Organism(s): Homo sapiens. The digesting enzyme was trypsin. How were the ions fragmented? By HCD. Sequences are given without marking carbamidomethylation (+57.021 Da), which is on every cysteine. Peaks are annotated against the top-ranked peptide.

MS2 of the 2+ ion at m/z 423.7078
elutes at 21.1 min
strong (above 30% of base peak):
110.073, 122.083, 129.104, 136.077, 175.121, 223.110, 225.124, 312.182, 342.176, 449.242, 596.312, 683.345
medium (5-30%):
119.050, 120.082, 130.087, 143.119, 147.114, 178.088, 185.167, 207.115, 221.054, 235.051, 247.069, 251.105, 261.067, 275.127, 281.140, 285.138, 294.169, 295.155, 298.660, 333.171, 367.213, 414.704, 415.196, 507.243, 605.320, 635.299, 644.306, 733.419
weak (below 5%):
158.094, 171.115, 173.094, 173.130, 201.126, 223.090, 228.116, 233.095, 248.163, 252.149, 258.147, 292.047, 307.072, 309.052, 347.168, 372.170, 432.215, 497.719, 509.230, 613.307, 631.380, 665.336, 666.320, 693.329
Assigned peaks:
y1	175.121
y2	312.182
y3	449.242
y4	596.312
y4(2+)	298.660
y5	683.345
y5(2+)	342.176
b2	251.105
y1-17	158.094
y2-18	294.169
y2-17	295.155
y3-17	432.215
y5-18	665.336
y5-17	666.320
y5-18(2+)	333.171
b2-18	233.095
a2	223.110
precursor-18(2+)	414.704
precursor-17(2+)	415.196
internal-HH	275.127
internal-FH	285.138
internal-SFH	372.170
internal-SFHH	509.230
immonium H	110.073
immonium F	120.082
immonium Y	136.077
First choice: YSFHHR
Assignment confidence: 99%
Mods: none | Elemental formula: C39H51N13O9 | Monoisotopic mass: 845.3933 Da | Protein: Lethal(3)malignant brain tumor-like protein 1 (L3MBTL1, Q9Y468) | Position in protein: 615-620 | Protein's organism: Homo sapiens | Order not shown by the fragments: none